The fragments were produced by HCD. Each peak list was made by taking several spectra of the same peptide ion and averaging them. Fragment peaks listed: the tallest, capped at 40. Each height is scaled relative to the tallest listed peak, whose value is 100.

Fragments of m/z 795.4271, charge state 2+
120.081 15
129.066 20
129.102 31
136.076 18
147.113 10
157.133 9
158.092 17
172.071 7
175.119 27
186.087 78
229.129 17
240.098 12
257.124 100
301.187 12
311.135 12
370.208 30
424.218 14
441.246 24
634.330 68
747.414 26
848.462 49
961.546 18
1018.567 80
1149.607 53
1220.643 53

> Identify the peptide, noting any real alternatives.
NAALAMGLTLPQAYR
Est. probability: 99%
Could also be: nothing close

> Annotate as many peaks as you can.
mz,ion
136.076,imm(Y)
158.092,a2+
175.119,y1+
186.087,b2+
229.129,a3+
240.098,b3-NH3+
257.124,b3+
370.208,b4+
424.218,b5-NH3+
441.246,b5+
634.330,y5+
747.414,y6+
848.462,y7+
961.546,y8+
1018.567,y9+
1149.607,y10+
1220.643,y11+

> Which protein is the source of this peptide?
Glutamate/aspartate import permease protein GltJ (gltJ, P0AER3), residues 143 to 157.

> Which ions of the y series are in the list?
y1, y5, y6, y7, y8, y9, y10 and y11.